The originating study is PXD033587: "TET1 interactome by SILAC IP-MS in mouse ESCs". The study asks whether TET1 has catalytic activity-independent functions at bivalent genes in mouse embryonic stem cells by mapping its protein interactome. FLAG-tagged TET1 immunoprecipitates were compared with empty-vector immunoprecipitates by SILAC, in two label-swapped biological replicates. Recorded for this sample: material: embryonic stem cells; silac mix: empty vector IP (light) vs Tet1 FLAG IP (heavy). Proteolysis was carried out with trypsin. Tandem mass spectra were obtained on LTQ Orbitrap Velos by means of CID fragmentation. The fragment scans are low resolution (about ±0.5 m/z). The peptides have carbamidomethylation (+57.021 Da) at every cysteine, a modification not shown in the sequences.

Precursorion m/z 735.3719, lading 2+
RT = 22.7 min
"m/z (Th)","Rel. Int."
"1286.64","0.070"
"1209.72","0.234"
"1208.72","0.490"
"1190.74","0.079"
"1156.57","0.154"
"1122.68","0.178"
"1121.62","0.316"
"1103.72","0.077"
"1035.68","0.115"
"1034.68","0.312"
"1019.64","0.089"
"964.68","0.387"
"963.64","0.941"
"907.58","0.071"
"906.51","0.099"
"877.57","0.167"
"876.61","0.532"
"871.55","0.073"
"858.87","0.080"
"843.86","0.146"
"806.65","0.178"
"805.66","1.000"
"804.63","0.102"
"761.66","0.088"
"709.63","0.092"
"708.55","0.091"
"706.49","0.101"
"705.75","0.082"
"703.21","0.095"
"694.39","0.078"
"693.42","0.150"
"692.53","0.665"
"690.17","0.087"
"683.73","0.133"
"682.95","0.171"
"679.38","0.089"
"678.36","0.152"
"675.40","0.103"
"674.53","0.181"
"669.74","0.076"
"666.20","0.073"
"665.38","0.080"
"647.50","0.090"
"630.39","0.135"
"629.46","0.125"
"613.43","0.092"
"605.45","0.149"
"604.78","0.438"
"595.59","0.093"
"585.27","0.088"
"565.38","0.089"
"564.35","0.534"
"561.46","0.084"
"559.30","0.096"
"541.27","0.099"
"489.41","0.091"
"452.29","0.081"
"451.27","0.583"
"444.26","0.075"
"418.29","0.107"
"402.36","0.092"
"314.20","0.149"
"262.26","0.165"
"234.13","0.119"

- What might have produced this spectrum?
  NFSSASALQIHER[Label:13C(6)15N(4)] - almost certain

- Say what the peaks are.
  234.13 a2
262.26 b2
314.20 y2
418.29 b4-H2O
451.27 y3
452.29 y3 13C
489.41 b5-H2O
561.46 y10^2
564.35 y4
565.38 y4 13C
604.78 y11^2
647.50 b7-H2O
665.38 b7
674.53 y5-H2O
675.40 y5-H2O 13C
678.36 y12^2
692.53 y5
693.42 y5 13C
805.66 y6
806.65 y6 13C
876.61 y7
877.57 y7 13C
906.51 b9
907.58 b9 13C
963.64 y8
964.68 y8 13C
1019.64 b10
1034.68 y9
1035.68 y9 13C
1103.72 y10-H2O
1121.62 y10
1122.68 y10 13C
1156.57 b11
1190.74 y11-H2O
1208.72 y11
1209.72 y11 13C

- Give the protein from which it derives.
  Sal-like protein 4 (Sall4, Q8BX22), residues 888 to 900.

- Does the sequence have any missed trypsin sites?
  The peptide contains none.